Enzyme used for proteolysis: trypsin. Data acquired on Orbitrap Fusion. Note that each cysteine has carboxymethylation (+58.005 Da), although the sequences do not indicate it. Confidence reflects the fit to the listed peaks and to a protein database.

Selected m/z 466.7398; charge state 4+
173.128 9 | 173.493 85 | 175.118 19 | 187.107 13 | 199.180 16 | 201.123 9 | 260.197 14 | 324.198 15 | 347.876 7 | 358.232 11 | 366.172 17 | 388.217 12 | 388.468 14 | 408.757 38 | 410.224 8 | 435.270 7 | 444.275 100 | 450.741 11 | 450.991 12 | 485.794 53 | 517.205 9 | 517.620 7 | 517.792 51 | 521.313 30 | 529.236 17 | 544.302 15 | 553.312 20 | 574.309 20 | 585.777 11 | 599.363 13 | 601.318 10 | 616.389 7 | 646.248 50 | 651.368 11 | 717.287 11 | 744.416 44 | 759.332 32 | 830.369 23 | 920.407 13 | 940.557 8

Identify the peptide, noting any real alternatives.
YSHEEIAM[Oxidation]ATVTALRR
Estimated confidence: 99%

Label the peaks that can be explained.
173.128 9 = TV-CO internal | 173.493 85 = none | 175.118 19 = y1 | 187.107 13 = none | 199.180 16 = none | 201.123 9 = TV internal | 260.197 14 = none | 324.198 15 = none | 347.876 7 = none | 358.232 11 = y6^2+ | 366.172 17 = none | 388.217 12 = none | 388.468 14 = none | 408.757 38 = y7^2+ | 410.224 8 = none | 435.270 7 = y8-H2O^2+ | 444.275 100 = y8^2+ | 450.741 11 = prec-CH4SO^4+ | 450.991 12 = prec-CH4SO^4+ M+1 | 485.794 53 = y9-CH4SO^2+ | 517.205 9 = b4 | 517.620 7 = none | 517.792 51 = y9^2+ | 521.313 30 = y10-CH4SO^2+ | 529.236 17 = none | 544.302 15 = y10-H2O^2+ | 553.312 20 = y10^2+ | 574.309 20 = none | 585.777 11 = none | 599.363 13 = y5-NH3 | 601.318 10 = none | 616.389 7 = y5 | 646.248 50 = b5 | 651.368 11 = none | 717.287 11 = none | 744.416 44 = none | 759.332 32 = b6 | 830.369 23 = b7 | 920.407 13 = none | 940.557 8 = none

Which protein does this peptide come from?
Fructose-bisphosphate aldolase (ALDOA, A0A8D1HN75), residues 416 to 431 (shared; other genes: 3).